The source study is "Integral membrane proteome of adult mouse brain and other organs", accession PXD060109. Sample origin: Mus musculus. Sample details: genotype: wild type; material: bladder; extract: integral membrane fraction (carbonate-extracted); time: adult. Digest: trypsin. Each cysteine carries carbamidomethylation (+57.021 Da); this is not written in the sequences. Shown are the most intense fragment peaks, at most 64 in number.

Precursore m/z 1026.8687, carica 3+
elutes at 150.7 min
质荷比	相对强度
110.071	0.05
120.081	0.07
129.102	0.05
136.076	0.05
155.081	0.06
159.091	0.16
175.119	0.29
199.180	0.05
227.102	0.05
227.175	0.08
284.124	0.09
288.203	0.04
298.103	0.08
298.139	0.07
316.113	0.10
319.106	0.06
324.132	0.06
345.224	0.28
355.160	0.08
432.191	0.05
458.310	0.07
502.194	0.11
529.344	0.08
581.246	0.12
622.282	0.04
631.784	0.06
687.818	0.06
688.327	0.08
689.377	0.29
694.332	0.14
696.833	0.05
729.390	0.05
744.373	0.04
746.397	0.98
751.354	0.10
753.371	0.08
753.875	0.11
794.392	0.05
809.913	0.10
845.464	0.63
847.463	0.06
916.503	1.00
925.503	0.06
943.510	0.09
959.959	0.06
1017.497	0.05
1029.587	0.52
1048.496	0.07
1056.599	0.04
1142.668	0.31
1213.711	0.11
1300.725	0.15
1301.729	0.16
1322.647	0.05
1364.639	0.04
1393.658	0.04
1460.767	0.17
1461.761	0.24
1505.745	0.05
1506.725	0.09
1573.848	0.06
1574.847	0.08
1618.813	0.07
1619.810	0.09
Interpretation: GEHWALGPEAGSSLLLCSALLAVGCALGLR
Probability: 99%
Mods: only the fixed ones; Formula: C135H220N38O40S2; Monoisotopic mass: 3077.5790 Da; Precursor mass error: +1.7 ppm; Matched intensity: 86%; Bond coverage: 21 of 29; Organism: Mus musculus; Precursor neutral mass: 3077.584 Da; Order taken from the database: G1-H3, W4-A5, P8-A10, G11-L14
Assigned peaks: 916.50 -> y9, 746.40 -> y7, 845.46 -> y8, 1029.59 -> y10, 1142.67 -> y11, 689.38 -> y6, 175.12 -> y1, 345.22 -> y3, 1461.76 -> y14 isotope, 1460.77 -> y14, 159.09 -> Imm-W, 1301.73 -> y13 isotope, 1300.73 -> y13, 694.33 -> b6, 581.25 -> b5, 1213.71 -> y12, 753.88 -> b15 2+ isotope, 809.91 -> b16 2+, 751.35 -> b7, 1619.81 -> b16 isotope, 284.12 -> GPE internal, 753.37 -> b15 2+, 529.34 -> y5, 1574.85 -> y15 isotope, 227.18 -> LL internal, 355.16 -> GPEA internal, 1618.81 -> b16, 458.31 -> y4, 298.14 -> PEA internal, 1048.50 -> b10, 155.08 -> GP internal, 319.11 -> CSA internal, 1573.85 -> y15, 324.13 -> b3, 959.96 -> b19-H2O 2+, 687.82 -> b14-H2O 2+, 199.18 -> LL-CO internal, 227.10 -> PE internal, 432.19 -> LCSA internal, 110.07 -> Imm-H, 1505.75 -> b15, 696.83 -> b14 2+, 744.37 -> b15-H2O 2+, 288.20 -> y2